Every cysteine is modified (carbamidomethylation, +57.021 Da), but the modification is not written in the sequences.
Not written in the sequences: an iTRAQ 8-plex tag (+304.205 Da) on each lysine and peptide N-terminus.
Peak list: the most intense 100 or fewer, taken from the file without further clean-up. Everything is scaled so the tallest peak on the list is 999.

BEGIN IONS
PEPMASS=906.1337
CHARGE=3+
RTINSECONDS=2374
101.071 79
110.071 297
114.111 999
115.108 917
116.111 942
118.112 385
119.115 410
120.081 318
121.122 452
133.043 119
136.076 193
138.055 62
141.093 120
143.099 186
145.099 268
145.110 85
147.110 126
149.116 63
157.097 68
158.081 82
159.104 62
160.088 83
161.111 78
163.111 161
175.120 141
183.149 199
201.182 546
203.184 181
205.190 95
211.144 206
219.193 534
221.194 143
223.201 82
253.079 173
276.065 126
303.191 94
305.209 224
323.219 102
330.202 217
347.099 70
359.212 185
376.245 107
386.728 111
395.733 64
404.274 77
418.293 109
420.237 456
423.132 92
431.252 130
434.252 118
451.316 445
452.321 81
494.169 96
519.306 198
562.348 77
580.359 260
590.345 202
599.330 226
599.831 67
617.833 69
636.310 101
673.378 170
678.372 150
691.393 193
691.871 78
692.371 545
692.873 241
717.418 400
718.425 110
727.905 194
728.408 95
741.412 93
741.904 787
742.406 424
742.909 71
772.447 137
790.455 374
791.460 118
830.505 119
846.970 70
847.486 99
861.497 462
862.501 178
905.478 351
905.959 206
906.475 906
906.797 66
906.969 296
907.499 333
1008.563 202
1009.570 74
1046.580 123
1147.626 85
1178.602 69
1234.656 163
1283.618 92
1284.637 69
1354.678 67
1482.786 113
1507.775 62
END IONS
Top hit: DVATVAFCDAQSTSEIHEK
Probability correct: 0.99
Mods: only the fixed ones; Formula: C102[13C]14H186N30[15N]2O40S; Calculated mass: 2715.3635 Da; Explained intensity: 46%; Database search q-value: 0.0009; Residues whose order the peaks leave open: C8-D9, S14-E15
Peak annotations:
101.071,imm(Q)
110.071,imm(H)
114.111,tag reporter
115.108,tag reporter
116.111,tag reporter
118.112,tag reporter
119.115,tag reporter
121.122,tag reporter
133.043,imm(C(cam))
347.099,int(CDA)
359.212,y3++
420.237,b1
423.132,int(FCD)
451.316,y1
452.321,y1 isotope
494.169,int(AFCD)
519.306,b2
562.348,a3
580.359,y2
590.345,b3
617.833,y8++
673.378,b4-H2O
691.393,b4
717.418,y3
718.425,y3 isotope
772.447,b5-H2O
790.455,b5
791.460,b5 isotope
830.505,y4
861.497,b6
862.501,b6 isotope
1008.563,b7
1009.570,b7 isotope
1046.580,y6
1147.626,y7
1234.656,y8
1283.618,b9
1354.678,b10

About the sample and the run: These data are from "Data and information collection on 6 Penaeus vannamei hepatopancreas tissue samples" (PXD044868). Organism of origin: Penaeus vannamei. Experimental condition: material: hepatopancreas; treatment: white spot syndrome virus infection; time: 12 h post infection. Protease: trypsin. Spectra were acquired on Q Exactive HF.